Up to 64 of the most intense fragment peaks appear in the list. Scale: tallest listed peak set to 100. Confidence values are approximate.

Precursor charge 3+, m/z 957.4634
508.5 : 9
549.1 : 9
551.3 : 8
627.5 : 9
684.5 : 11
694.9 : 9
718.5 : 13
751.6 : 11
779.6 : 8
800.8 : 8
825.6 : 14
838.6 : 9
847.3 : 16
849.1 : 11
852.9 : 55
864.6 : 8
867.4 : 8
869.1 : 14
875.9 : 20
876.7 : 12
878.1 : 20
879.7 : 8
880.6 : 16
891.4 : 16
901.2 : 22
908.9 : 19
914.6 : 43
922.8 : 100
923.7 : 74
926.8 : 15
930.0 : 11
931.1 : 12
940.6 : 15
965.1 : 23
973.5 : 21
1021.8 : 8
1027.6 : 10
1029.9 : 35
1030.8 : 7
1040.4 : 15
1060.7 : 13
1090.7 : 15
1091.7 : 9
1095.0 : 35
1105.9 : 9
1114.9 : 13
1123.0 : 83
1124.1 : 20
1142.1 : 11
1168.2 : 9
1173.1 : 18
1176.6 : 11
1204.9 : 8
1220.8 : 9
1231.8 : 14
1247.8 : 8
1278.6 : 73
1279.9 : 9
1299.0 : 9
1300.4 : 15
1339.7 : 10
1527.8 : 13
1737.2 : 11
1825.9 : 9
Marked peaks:
y8	864.6
y12	1278.6
y15^2	825.6
y17^2	922.8
y19^2	1029.9
y21^2	1123.0
y26^3	914.6
b7	684.5
b17^2	926.8
b24^2	1231.8
b25^2	1300.4
b25^3	867.4
y23-H2O^2	1220.8
b23-H2O^2	1173.1
b26-H2O^2	1339.7
Best candidate: [Acetyl]-SDAPDVGELTPPNRTLM[Oxidation]GPGPSDVHPR
Chance of being right: 90%
Formula: C121H192N36O43S; Monoisotopic mass: 2869.3665 Da; Precursor mass error: +0.7 ppm; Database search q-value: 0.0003; Protein's organism: Haloferax volcanii; Measured neutral mass: 2869.368 Da; Order not shown by the fragments: D2-V6, L9-T10, N13-T15, L16-M17, G18-P19, G20-V24, P26-R27

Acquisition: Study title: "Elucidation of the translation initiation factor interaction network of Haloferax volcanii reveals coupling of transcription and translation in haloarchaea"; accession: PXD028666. The biological material was derived from Haloferax volcanii. Digestion: trypsin. How were the spectra acquired? On LTQ Orbitrap Velos, using CID. Expect fragment mass errors of up to 0.5 m/z.